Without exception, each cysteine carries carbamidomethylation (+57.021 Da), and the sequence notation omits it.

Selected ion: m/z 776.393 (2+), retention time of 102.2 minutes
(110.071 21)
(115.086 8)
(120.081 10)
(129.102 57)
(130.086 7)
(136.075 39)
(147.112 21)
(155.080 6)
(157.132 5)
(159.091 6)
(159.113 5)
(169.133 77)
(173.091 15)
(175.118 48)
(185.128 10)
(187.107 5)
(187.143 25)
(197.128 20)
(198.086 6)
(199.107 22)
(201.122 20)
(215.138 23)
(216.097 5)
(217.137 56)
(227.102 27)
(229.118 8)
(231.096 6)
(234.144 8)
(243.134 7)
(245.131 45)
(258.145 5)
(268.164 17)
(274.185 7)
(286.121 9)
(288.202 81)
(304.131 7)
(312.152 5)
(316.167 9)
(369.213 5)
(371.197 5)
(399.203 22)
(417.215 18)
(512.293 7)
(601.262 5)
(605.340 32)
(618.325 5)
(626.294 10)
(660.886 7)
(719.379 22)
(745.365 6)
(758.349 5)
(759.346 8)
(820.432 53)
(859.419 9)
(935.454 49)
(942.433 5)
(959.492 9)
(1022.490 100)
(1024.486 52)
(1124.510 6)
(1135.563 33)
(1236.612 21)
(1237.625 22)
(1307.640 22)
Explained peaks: {"175.118": "y(1)", "274.185": "y(2)", "605.340": "y(5)", "719.379": "y(6)", "820.432": "y(7)", "935.454": "y(8)", "1022.490": "y(9)", "1135.563": "y(10)", "1236.612": "y(11)", "1307.640": "y(12)", "245.131": "b(2)", "316.167": "b(3)", "417.215": "b(4)", "399.203": "b(4)-H2O", "512.293": "b(5)-H2O", "217.137": "a(2)", "155.080": "AT-H2O internal", "173.091": "AT internal", "187.143": "TL-CO internal", "197.128": "TL-H2O internal", "198.086": "TN-H2O internal", "201.122": "LS internal", "215.138": "TL internal", "216.097": "TN internal", "286.121": "MAT-H2O internal", "304.131": "MAT internal", "120.081": "immonium F", "1237.625": "y(11) 13C"}
Putative IDs:
1. LMATLSN[+0.9840]TNPSFVR (near certain)
Elemental formula: C67H110N18O22S | Explained intensity: 55% | Bonds covered: 10 of 13 | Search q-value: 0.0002 | Protein: Myosin-14 (Myh14, Q6URW6) | Taxon: Mus musculus | Stretches of unproven order: L1-M2, P10-F12

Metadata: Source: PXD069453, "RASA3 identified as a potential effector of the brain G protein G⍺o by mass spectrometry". Source species: Mus musculus. Conditions of this sample: material: whole brain lysate immunoprecipitate; treatment: control IgG IP; extract: gel plug in-gel tryptic digest. Proteolytic enzyme: trypsin. Mass spectrometer: Q Exactive Plus. Fragmentation method: HCD.